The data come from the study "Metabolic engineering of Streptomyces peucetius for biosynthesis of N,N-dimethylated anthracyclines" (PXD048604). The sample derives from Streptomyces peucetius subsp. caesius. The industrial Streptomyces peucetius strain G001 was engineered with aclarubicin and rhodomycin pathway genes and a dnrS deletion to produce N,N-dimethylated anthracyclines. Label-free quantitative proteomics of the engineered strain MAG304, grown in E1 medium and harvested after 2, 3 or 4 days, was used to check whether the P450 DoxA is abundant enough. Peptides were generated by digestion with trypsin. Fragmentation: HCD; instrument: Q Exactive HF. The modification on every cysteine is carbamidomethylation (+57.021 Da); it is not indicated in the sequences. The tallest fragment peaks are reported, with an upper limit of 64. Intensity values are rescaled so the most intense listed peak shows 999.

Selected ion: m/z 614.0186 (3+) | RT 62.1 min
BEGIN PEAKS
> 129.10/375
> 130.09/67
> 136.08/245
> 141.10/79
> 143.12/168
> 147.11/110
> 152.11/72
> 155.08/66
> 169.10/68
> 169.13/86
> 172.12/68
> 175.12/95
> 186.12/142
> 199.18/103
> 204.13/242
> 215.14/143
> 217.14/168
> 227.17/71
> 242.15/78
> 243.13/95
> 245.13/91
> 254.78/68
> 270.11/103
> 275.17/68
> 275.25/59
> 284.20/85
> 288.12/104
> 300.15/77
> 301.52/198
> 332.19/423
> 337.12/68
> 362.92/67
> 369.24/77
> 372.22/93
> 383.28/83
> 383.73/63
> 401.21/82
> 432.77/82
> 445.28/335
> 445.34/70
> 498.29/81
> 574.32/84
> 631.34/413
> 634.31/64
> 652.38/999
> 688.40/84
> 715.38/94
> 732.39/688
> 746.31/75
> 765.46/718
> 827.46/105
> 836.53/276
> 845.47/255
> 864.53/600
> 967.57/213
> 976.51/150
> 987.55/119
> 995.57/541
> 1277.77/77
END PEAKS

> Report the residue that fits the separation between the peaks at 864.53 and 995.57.
The distance between the peaks is 131.04, which fits the residue mass of methionine (M), 131.04.

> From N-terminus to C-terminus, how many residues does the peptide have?
18 residues long.

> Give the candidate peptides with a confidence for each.
LLRPGDLVMLTGELGAGK (99%)

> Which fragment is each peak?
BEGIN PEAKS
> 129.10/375 y1-H2O
> 130.09/67 y1-NH3
> 136.08/245 unassigned
> 141.10/79 unassigned
> 143.12/168 unassigned
> 147.11/110 y1
> 152.11/72 unassigned
> 155.08/66 internal-PG
> 169.10/68 unassigned
> 169.13/86 unassigned
> 172.12/68 unassigned
> 175.12/95 unassigned
> 186.12/142 y2-H2O
> 199.18/103 a2
> 204.13/242 y2
> 215.14/143 internal-LT
> 217.14/168 internal-ML-CO
> 227.17/71 b2
> 242.15/78 internal-LGA
> 243.13/95 internal-EL
> 245.13/91 internal-ML
> 254.78/68 unassigned
> 270.11/103 internal-PGD
> 275.17/68 y3
> 275.25/59 unassigned
> 284.20/85 unassigned
> 288.12/104 internal-TGE
> 300.15/77 internal-GEL
> 301.52/198 unassigned
> 332.19/423 y4
> 337.12/68 unassigned
> 362.92/67 unassigned
> 369.24/77 unassigned
> 372.22/93 unassigned
> 383.28/83 b3
> 383.73/63 unassigned
> 401.21/82 internal-LTGE
> 432.77/82 b8(2+)
> 445.28/335 y5
> 445.34/70 unassigned
> 498.29/81 b9(2+)
> 574.32/84 y6
> 631.34/413 y7
> 634.31/64 unassigned
> 652.38/999 b6
> 688.40/84 unassigned
> 715.38/94 unassigned
> 732.39/688 y8
> 746.31/75 unassigned
> 765.46/718 b7
> 827.46/105 y9-H2O
> 836.53/276 a8
> 845.47/255 y9
> 864.53/600 b8
> 967.57/213 unassigned
> 976.51/150 y10
> 987.55/119 unassigned
> 995.57/541 b9
> 1277.77/77 unassigned
END PEAKS